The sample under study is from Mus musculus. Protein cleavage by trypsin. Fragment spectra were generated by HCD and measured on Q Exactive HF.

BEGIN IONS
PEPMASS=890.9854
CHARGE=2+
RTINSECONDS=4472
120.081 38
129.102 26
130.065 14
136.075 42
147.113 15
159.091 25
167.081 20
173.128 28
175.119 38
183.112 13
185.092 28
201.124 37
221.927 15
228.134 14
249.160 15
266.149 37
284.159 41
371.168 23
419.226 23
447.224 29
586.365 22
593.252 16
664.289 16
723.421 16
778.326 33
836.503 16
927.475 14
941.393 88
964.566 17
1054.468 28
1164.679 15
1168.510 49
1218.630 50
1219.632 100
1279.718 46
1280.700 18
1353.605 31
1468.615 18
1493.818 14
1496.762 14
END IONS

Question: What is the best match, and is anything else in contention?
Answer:
#1 WTTLN(deam)SLQLHGLQLR (0.99)

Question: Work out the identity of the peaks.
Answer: y1 = 175.12; y5 = 586.37; y6 = 723.42; y7 = 836.50; y8 = 964.57; y10 = 1164.68; y11 = 1279.72; y13 = 1493.82; b3-H2O = 371.17; immonium W = 159.09

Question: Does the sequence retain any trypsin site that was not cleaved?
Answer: No missed cleavages.

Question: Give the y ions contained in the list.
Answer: y1, y5, y6, y7, y8, y10, y11 and y13.

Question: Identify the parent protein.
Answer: RNA cytosine C(5)-methyltransferase NSUN2 (Nsun2, Q1HFZ0), residues 287 to 301.

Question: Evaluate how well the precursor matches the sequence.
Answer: The expected m/z is 890.9889, making the error -3.9 ppm.